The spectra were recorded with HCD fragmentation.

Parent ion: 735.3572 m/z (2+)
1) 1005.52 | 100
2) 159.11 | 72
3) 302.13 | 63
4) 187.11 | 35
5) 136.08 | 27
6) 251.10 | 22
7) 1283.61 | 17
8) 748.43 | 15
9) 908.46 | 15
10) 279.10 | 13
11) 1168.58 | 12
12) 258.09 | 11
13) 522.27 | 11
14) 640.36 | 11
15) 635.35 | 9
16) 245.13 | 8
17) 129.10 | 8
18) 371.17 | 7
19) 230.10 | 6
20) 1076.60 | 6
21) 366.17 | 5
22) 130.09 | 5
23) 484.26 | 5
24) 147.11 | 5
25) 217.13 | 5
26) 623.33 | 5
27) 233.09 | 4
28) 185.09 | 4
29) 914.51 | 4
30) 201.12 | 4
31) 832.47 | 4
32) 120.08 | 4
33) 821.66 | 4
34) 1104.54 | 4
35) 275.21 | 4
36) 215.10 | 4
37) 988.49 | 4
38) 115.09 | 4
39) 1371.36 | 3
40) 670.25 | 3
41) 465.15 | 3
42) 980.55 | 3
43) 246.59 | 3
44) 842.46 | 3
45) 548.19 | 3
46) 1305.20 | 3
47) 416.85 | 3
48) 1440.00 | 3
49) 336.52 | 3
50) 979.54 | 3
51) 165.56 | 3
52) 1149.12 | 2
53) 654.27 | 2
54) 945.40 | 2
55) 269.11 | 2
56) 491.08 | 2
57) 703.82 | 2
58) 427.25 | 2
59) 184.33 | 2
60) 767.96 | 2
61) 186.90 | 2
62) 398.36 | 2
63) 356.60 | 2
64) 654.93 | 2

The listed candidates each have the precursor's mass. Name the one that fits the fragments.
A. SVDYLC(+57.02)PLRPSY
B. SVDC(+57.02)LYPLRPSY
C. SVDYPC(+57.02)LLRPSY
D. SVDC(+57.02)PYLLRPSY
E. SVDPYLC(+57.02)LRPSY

Answer: C (SVDYPC(+57.02)LLRPSY).

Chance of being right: 99%
Interpreted peaks: 1005.52 [y8], 159.11 [a2], 302.13 [b3], 187.11 [b2], 136.08 [immonium Y], 251.10 [y2-H2O], 1283.61 [y10], 748.43 [y6], 908.46 [y7], 279.10 [int DY], 1168.58 [y9], 258.09 [int PC(+57.02)], 522.27 [y4], 640.36 [int PC(+57.02)LLR], 635.35 [y5], 371.17 [int PC(+57.02)L], 230.10 [int PC(+57.02)-CO], 366.17 [y3], 484.26 [int PC(+57.02)LL], 185.09 [int PS], 1104.54 [b9], 215.10 [int VD], 988.49 [y8-NH3], 269.11 [y2]